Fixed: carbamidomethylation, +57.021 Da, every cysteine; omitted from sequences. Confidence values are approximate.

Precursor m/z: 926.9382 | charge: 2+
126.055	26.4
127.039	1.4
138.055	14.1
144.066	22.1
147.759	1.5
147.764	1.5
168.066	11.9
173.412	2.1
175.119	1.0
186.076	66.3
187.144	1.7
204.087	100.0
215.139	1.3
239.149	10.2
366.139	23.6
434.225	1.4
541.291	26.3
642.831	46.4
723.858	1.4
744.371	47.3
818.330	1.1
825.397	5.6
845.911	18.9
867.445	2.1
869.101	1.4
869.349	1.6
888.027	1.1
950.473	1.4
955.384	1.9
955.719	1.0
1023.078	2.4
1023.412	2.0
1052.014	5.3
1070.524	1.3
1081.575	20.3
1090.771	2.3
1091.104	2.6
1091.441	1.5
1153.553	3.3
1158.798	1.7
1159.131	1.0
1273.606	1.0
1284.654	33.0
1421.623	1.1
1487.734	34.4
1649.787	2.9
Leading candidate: unidentified

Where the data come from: This one is from Homo sapiens. Sample details: strain: OVCAR-3; material: total cell lysate; genotype: COSMC knockout (SimpleCell); medium: RPMI 1640 with 10% fetal calf serum; health: ovarian cancer; extract: VVA lectin weak affinity chromatography Tn-glycopeptide enrichment. Protease for the digest: trypsin. Instrument and fragmentation method: Orbitrap Fusion, HCD.